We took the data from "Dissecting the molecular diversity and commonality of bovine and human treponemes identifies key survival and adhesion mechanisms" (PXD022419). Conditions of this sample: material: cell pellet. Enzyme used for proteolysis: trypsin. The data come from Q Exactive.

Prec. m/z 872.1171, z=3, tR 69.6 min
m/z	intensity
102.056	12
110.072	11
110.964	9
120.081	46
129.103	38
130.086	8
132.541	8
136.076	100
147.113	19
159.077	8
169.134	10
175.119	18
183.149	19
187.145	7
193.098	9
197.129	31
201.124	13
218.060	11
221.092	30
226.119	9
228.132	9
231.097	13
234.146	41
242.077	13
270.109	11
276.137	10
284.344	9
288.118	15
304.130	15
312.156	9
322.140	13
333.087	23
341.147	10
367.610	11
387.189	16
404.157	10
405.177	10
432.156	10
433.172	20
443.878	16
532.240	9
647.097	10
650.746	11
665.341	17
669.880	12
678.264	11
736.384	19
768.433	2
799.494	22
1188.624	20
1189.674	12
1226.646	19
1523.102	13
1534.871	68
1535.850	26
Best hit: YGTEVVDC(cam)GVPVLSMHAPIELISK, 90%
Chemical formula: C116H188N28O36S2 | Mass error: +4.3 ppm | Intensity explained: 65% | Backbone bonds with an ion: 7 of 23 | Measured neutral mass: 2613.329 Da
Fragment matches:
- y1, 147.11
- y2, 234.15
- y7, 799.49
- y12 2+, 669.88
- y14, 1534.87
- b2, 221.09
- b3, 322.14
- y1-H2O, 129.10
- y1-NH3, 130.09
- y22-H2O 2+, 1188.62
- b3-H2O, 304.13
- b4-H2O, 433.17
- b5-H2O, 532.24
- a2, 193.10
- int GT, 159.08
- int VP-CO, 169.13
- int VP, 197.13
- int LS, 201.12
- int C(cam)G, 218.06
- int TE, 231.10
- int GTE-H2O, 270.11
- int GTE, 288.12
- int DC(cam)G, 333.09
- int GTEV, 387.19
- int VDC(cam)G, 432.16
- int PVLSMH, 665.34
- imm. E, 102.06
- imm. H, 110.07
- imm. Y, 136.08